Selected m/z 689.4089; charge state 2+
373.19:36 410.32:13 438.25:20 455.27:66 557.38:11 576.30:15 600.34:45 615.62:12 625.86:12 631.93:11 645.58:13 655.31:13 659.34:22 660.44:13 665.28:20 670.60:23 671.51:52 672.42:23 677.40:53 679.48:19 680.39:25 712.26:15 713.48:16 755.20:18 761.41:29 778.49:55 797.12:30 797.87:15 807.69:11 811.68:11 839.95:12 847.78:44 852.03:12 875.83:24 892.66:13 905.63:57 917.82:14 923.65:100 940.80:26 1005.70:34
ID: VGNALPLINIPVGT
Confidence: 0.90
Other possibilities: none
PTMs: none
Chemical formula: C63H108N16O18
Calculated mass: 1376.8028 Da
Precursor mass error: +0.4 ppm
Share of listed intensity explained: 44%
Bond coverage: 5 of 13
Taxon: Bacillus subtilis
Peptide ends: one end was not made by the enzyme
Peak annotations:
923.65,y(9)+
455.27,b(5)+
778.49,b(8)+
600.34,y(6)+
373.19,y(4)+
1005.70,b(10)+
761.41,b(8)-NH3+
680.39,prec-H2O++
438.25,b(5)-NH3+
665.28,b(7)+
713.48,y(7)+
892.66,b(9)+

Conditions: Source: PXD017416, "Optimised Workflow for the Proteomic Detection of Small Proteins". The sample derives from Bacillus subtilis subsp. subtilis str. 168. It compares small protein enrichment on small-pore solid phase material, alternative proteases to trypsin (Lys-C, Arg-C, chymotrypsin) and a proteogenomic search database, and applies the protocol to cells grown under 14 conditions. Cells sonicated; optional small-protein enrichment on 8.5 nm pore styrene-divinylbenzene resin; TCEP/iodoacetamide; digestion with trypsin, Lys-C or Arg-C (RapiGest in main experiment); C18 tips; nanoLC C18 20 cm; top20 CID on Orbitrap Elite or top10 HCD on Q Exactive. Sample conditions: strain: 168 trp+; material: cells (intracellular proteins); extract: Arg-C digest; method: LTQ Orbitrap Elite, CID. Proteins were subjected to digestion with trypsin. Fragment ions were generated by CID. Fragment masses are of low resolution, good to about 0.5 m/z.